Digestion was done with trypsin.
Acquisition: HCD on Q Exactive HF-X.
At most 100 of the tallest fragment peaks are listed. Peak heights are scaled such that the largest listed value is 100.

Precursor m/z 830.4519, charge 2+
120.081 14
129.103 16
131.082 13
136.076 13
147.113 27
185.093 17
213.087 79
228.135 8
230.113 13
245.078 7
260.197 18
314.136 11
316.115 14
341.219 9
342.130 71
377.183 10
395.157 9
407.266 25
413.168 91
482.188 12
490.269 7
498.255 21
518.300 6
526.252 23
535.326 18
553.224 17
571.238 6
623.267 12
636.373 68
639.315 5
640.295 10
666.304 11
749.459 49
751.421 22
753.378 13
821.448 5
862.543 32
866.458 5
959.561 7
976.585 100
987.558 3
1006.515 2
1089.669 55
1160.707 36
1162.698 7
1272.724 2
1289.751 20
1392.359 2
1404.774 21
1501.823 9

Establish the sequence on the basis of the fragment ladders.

For precursor m/z 830.4519 and charge 2+: neutral mass 1658.889 Da.

y ladder, read from the C-terminal end, beginning with water plus a proton (19.018):
y1 147.113: +128.095 = K
y2 260.197: +113.084 = L/I
y3 407.266: +147.069 = F
y4 535.326: +128.060 = Q
y5 636.373: +101.047 = T
y6 749.459: +113.086 = L/I
y7 862.543: +113.084 = L/I
y8 976.585: +114.042 = N
y9 1089.669: +113.084 = L/I
y10 1160.707: +71.038 = A
y11 1289.751: +129.044 = E
y12 1404.774: +115.023 = D
y13 1501.823: +97.049 = P
MH+ exceeds the last y ion by 158.07, corresponding to a gap that fits A + S, or G + T (order open)

Reading, N- to C-terminus: (158.07 Da)PDEALNLLTQFLK (unresolved stretches are given as masses). Any L could be I.

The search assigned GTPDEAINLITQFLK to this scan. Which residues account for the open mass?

158.07 = GT (calculated 158.069)
Its calculated mass is 1658.888 Da, and the precursor gives 1658.889.

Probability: 0.99
Peak labels:
m/z 120.081: F immonium
m/z 129.103: y1-H2O
m/z 131.082: a2
m/z 147.113: y1
m/z 185.093: int PD-CO
m/z 213.087: int PD
m/z 228.135: a3
m/z 230.113: int TQ
m/z 245.078: int DE
m/z 260.197: y2
m/z 314.136: int TPD
m/z 316.115: int DEA
m/z 341.219: int INL
m/z 342.130: int PDE
m/z 377.183: int TQF
m/z 407.266: y3
m/z 413.168: int PDEA
m/z 482.188: b5-H2O
m/z 490.269: int ITQF
m/z 518.300: y4-NH3
m/z 526.252: int PDEAI
m/z 535.326: y4
m/z 553.224: b6-H2O
m/z 571.238: b6
m/z 636.373: y5
m/z 640.295: int PDEAIN
m/z 749.459: y6
m/z 751.421: y13++
m/z 821.448: precursor-H2O++
m/z 862.543: y7
m/z 959.561: y8-NH3
m/z 976.585: y8
m/z 1006.515: b10-H2O
m/z 1089.669: y9
m/z 1160.707: y10
m/z 1272.724: y11-NH3
m/z 1289.751: y11
m/z 1404.774: y12
m/z 1501.823: y13